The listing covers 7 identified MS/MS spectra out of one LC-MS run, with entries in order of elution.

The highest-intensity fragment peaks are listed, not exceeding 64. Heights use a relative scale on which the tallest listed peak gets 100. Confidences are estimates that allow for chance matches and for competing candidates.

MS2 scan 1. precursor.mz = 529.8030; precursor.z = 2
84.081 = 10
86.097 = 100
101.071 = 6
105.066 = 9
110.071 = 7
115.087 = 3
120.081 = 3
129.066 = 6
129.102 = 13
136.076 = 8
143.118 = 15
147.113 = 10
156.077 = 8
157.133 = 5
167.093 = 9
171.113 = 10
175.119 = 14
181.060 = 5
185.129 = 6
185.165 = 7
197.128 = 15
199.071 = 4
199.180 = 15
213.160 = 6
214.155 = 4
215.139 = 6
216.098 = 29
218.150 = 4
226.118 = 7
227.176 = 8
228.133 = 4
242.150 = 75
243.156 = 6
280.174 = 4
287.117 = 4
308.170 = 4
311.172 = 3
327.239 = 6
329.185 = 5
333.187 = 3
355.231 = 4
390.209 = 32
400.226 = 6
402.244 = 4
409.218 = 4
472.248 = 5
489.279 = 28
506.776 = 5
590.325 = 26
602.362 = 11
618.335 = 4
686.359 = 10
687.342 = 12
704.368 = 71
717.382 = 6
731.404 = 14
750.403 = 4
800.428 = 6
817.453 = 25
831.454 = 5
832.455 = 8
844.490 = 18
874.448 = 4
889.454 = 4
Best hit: GALLNTVGSAR - 0.99
PTMs: none
Mass error: +3.2 ppm
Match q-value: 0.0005
From protein: Saccharopine dehydrogenase (NAD(+), L-glutamate-forming) (PSYICH_LOCUS3870, A0A9P0CQT4)
Peaks accounted for: 86.097 -> imm(L/I), 242.150 -> b3+, 704.368 -> y7+, 390.209 -> y4+, 216.098 -> internal-NT, 489.279 -> y5+, 590.325 -> y6+, 817.453 -> y8+, 199.180 -> internal-LL-CO, 175.119 -> y1+, 687.342 -> y7-NH3+, 686.359 -> y7-H2O+, 227.176 -> internal-LL, 800.428 -> y8-NH3+, 101.071 -> a2+, 185.129 -> internal-AL, 129.066 -> b2+, 327.239 -> a4+, 400.226 -> y8-H2O++, 472.248 -> y5-NH3+, 157.133 -> internal-AL-CO, 228.133 -> internal-LN, 214.155 -> a3+, 355.231 -> b4+, 333.187 -> y3+

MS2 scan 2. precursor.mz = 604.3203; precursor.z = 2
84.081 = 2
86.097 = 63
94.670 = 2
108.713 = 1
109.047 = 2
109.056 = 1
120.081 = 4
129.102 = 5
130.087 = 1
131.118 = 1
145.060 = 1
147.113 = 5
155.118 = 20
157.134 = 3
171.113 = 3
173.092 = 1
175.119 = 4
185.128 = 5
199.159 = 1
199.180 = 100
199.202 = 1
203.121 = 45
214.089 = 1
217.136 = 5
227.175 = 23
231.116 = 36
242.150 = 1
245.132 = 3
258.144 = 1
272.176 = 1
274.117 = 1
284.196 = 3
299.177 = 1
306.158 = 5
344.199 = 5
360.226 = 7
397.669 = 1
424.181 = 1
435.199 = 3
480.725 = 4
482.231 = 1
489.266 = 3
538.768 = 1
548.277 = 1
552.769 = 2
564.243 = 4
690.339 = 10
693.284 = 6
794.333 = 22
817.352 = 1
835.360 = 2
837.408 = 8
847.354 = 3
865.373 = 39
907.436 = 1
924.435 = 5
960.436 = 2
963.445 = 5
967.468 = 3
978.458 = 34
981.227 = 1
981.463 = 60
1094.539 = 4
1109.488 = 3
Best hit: LIGSFSNENVK - 0.99
PTMs: none
Mass error: +1.3 ppm
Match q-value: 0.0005
From protein: MICOS complex subunit MIC13 (PSYICH_LOCUS7788, A0A9P0GE48)
Peaks accounted for: 199.180 -> a2+, 86.097 -> imm(L/I), 981.463 -> y9+, 227.175 -> b2+, 690.339 -> y6+, 837.408 -> y7+, 360.226 -> y3+, 924.435 -> y8+, 129.102 -> y1-H2O+, 147.113 -> y1+, 963.445 -> y9-H2O+, 1094.539 -> y10+, 120.081 -> imm(F), 284.196 -> b3+, 489.266 -> y4+, 171.113 -> internal-IG, 84.081 -> imm(K-NH3), 482.231 -> y9-H2O++, 130.087 -> y1-NH3+, 538.768 -> y10-H2O++, 145.060 -> internal-GS, 258.144 -> internal-IGS
Apparently also in the isolation window: VMIATEEEMR [z=2] - 175.119 -> y1+, 231.116 -> b2+, 306.158 -> y2+, 344.199 -> b3+, 435.199 -> y3+, 564.243 -> y4+, 693.284 -> y5+, 794.333 -> y6+, 865.373 -> y7+, 978.458 -> y8+, 1109.488 -> y9+

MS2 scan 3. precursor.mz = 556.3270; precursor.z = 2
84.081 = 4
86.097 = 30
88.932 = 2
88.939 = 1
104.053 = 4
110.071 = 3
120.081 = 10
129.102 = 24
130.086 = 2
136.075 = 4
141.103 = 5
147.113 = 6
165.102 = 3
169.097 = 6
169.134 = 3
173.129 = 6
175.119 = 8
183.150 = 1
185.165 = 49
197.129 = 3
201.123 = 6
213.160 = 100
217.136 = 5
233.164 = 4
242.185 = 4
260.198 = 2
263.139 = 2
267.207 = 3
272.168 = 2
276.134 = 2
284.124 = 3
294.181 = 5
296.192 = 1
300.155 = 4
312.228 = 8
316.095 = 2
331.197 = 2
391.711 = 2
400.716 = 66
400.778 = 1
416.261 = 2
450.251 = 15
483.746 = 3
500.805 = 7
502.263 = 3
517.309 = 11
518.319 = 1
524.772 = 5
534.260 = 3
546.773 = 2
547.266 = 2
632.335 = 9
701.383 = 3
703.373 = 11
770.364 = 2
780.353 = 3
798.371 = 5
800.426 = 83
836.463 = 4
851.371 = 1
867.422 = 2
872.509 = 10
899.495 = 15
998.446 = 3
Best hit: VIVPADTAAVR - 0.99
PTMs: none
Mass error: -0.2 ppm
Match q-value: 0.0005
From protein: Uncharacterized protein (PSYICH_LOCUS12210, A0A9P0GI90)
Peaks accounted for: 213.160 -> b2+, 800.426 -> y8+, 400.716 -> y8++, 185.165 -> a2+, 86.097 -> imm(L/I), 450.251 -> y9++, 899.495 -> y9+, 517.309 -> y5+, 703.373 -> y7+, 632.335 -> y6+, 175.119 -> y1+, 312.228 -> b3+, 169.097 -> internal-PA, 141.103 -> internal-PA-CO, 197.129 -> internal-VP, 169.134 -> internal-VP-CO, 284.124 -> internal-PAD, 391.711 -> y8-H2O++, 416.261 -> y4+

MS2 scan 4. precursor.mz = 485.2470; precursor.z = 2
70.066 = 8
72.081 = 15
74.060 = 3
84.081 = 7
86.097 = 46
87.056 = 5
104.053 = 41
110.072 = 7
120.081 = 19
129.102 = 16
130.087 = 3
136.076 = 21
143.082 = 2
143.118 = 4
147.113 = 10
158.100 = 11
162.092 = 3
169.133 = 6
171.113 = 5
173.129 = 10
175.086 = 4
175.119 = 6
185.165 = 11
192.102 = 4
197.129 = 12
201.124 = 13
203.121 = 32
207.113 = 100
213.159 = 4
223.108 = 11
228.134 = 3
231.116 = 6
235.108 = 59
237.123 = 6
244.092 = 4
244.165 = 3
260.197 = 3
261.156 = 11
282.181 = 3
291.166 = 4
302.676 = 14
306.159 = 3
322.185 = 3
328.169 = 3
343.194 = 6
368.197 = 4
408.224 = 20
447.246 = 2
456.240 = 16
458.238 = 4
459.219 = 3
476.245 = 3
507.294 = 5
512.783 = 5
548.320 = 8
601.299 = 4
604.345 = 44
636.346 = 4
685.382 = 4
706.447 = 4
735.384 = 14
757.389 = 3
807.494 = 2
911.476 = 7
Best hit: SFMPVFNK - 0.99
PTMs: none
Mass error: +0.5 ppm
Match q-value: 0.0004
From protein: Cytochrome P450 (PSYICH_LOCUS4892, A0A9P0CI13)
Peaks accounted for: 207.113 -> a2+, 235.108 -> b2+, 604.345 -> y5+, 104.053 -> imm(M), 408.224 -> y3+, 120.081 -> imm(F), 129.102 -> y1-H2O+, 72.081 -> imm(V), 302.676 -> y5++, 735.384 -> y6+, 197.129 -> internal-PV, 261.156 -> y2+, 147.113 -> y1+, 70.066 -> imm(P), 84.081 -> imm(K-NH3), 169.133 -> internal-PV-CO, 87.056 -> imm(N), 507.294 -> y4+, 458.238 -> internal-PVFN, 368.197 -> y6++, 328.169 -> internal-MPV, 130.087 -> y1-NH3+, 476.245 -> p-H2O++

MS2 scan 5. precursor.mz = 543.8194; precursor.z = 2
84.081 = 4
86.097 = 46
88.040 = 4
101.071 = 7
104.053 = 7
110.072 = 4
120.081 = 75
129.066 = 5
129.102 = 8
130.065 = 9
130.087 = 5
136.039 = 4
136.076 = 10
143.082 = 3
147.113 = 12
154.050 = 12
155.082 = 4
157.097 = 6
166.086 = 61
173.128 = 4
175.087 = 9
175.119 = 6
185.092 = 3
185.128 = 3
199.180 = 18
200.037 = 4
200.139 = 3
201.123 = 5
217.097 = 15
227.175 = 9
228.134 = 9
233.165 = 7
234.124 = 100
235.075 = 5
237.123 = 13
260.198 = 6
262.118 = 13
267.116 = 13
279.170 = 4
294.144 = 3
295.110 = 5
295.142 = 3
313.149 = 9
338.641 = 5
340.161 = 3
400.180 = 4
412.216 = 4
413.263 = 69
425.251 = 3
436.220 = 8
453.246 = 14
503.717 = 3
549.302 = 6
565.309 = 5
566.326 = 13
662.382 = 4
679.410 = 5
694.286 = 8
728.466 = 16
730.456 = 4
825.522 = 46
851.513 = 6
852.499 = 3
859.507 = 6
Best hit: NFPGANLILK - 0.90
PTMs: none
Mass error: +0.8 ppm
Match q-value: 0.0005
From protein: Aminomethyltransferase (PSYICH_LOCUS4808, A0A9P0CNX5)
Peaks accounted for: 234.124 -> a2+, 120.081 -> imm(F), 413.263 -> y8++, 825.522 -> y8+, 86.097 -> imm(L/I), 199.180 -> internal-LI-CO, 728.466 -> y7+, 453.246 -> internal-PGANL, 566.326 -> internal-PGANLI, 262.118 -> b2+, 147.113 -> y1+, 227.175 -> internal-LI, 228.134 -> internal-NL, 129.102 -> y1-H2O+, 101.071 -> internal-GA-CO, 260.198 -> y2+, 129.066 -> internal-GA, 130.087 -> y1-NH3+, 84.081 -> imm(K-NH3), 155.082 -> internal-PG, 340.161 -> internal-PGAN, 200.139 -> internal-NL-CO

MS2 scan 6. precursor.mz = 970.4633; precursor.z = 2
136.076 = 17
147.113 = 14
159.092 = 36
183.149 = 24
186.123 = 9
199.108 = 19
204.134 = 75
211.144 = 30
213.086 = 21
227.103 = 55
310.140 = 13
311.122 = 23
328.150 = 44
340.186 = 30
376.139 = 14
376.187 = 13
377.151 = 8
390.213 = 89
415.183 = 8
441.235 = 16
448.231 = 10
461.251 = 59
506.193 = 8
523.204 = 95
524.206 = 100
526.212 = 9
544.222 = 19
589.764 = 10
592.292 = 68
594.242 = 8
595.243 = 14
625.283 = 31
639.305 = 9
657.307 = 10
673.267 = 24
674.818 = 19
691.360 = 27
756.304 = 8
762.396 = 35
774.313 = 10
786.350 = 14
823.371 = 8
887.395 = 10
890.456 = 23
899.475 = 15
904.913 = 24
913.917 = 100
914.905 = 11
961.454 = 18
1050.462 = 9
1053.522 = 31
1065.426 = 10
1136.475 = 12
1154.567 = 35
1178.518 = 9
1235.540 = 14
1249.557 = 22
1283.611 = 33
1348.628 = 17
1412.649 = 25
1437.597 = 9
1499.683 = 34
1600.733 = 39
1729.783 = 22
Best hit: IPETSEETYQAVMAWGK - 0.99
PTMs: none
Mass error: +4.5 ppm
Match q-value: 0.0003
From protein: 3-hydroxyacyl-CoA dehydrogenase (PSYICH_LOCUS1880, A0A9P0CG67)
Peaks accounted for: 913.917 -> y16++, 523.204 -> internal-EETY, 390.213 -> y3+, 204.134 -> y2+, 592.292 -> y5+, 461.251 -> y4+, 227.103 -> internal-PE, 328.150 -> internal-PET, 1600.733 -> y14+, 159.092 -> imm(W), 1154.567 -> y10+, 762.396 -> y7+, 1499.683 -> y13+, 1283.611 -> y11+, 1053.522 -> y9+, 211.144 -> b2+, 340.186 -> b3+, 691.360 -> y6+, 1412.649 -> y12+, 183.149 -> a2+, 904.913 -> y16-H2O++, 673.267 -> internal-PETSEE, 890.456 -> y8+, 1249.557 -> b11+, 1729.783 -> y15+, 544.222 -> internal-PETSE, 199.108 -> internal-PE-CO, 961.454 -> p-H2O++, 1348.628 -> b12+, 136.076 -> imm(Y), 441.235 -> b4+, 786.350 -> b7+, 147.113 -> y1+, 310.140 -> internal-PET-H2O, 657.307 -> b6+, 887.395 -> b8+, 1178.518 -> b10+, 186.123 -> y2-H2O+, 1050.462 -> b9+, 639.305 -> b6-H2O+, 415.183 -> internal-PETS

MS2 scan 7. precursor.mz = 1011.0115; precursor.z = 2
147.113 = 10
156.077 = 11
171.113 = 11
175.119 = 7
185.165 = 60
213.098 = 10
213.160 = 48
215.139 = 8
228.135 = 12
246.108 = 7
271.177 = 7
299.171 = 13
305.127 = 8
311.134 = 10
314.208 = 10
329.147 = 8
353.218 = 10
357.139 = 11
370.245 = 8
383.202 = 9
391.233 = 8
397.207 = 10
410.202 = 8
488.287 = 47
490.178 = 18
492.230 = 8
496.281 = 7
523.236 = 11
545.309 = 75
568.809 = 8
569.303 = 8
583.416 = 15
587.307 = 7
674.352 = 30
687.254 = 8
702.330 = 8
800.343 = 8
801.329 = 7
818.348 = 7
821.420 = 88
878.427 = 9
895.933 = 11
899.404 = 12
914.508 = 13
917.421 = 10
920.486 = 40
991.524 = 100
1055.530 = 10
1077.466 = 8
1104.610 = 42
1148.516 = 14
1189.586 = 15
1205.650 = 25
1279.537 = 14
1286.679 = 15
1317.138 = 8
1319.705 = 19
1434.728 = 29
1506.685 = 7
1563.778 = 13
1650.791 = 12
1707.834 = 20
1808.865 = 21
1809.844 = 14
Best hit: VITGSEDNTIAVFEGPPFK - 0.99
PTMs: none
Mass error: -3.4 ppm
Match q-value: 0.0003
From protein: Actin-interacting protein 1 (PSYICH_LOCUS10029, A0A9P0GHV1)
Peaks accounted for: 991.524 -> y9+, 821.420 -> y7+, 545.309 -> y5+, 185.165 -> a2+, 213.160 -> b2+, 488.287 -> y4+, 1104.610 -> y10+, 920.486 -> y8+, 674.352 -> y6+, 1434.728 -> y13+, 1205.650 -> y11+, 1808.865 -> y17+, 1707.834 -> y16+, 1319.705 -> y12+, 1563.778 -> y14+, 899.404 -> b9-H2O+, 1650.791 -> y15+, 171.113 -> internal-AV, 895.933 -> y17-H2O++, 353.218 -> b4-H2O+, 314.208 -> b3+, 147.113 -> y1+, 917.421 -> b9+, 215.139 -> internal-IT, 391.233 -> y3+, 702.330 -> b7+, 246.108 -> internal-TGS, 587.307 -> b6+

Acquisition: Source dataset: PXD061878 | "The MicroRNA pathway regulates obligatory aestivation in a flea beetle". The sample under study is from Psylliodes chrysocephalus. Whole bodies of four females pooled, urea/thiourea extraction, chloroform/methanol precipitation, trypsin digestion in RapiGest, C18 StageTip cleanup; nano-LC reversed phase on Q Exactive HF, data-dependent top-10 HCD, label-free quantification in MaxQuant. Sample conditions: material: whole body, adult females (pool of 4). Proteolysis was carried out with trypsin. The technique used to fragment the peptides was HCD.